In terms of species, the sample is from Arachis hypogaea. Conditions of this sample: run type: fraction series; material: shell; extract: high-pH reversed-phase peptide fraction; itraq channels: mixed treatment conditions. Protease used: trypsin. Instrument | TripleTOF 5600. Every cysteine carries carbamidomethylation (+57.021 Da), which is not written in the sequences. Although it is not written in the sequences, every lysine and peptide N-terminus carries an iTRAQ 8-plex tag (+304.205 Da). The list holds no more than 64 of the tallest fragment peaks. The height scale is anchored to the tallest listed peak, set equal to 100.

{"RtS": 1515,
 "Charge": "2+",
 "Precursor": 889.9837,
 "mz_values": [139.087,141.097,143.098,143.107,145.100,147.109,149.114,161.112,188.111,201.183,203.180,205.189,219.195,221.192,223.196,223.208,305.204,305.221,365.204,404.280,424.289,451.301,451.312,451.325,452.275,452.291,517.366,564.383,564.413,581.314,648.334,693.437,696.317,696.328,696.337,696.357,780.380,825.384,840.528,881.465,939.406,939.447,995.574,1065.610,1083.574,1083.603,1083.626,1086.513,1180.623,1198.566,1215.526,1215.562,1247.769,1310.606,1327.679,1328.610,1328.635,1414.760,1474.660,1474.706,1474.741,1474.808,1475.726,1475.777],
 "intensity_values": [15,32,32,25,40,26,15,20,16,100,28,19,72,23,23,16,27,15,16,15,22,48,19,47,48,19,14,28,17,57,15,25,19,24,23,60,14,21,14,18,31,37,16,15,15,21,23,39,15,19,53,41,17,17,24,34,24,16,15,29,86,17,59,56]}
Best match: FEDENFELK 99%
Calculated monoisotopic mass: 1777.9348 Da; Precursor error: +10.1 ppm; Measured neutral mass: 1777.953 Da
Fragment assignments: 424.289 a1, 451.312 y1, 452.275 b1, 564.413 y2, 581.314 b2, 693.437 y3, 696.357 b3, 825.384 b4, 840.528 y4, 881.465 precursor-NH3^2+, 939.447 b5, 1065.610 y6-H2O, 1083.603 y6, 1086.513 b6, 1180.623 y7-H2O, 1215.562 b7, 1310.606 b8-H2O, 1327.679 y8, 1328.635 b8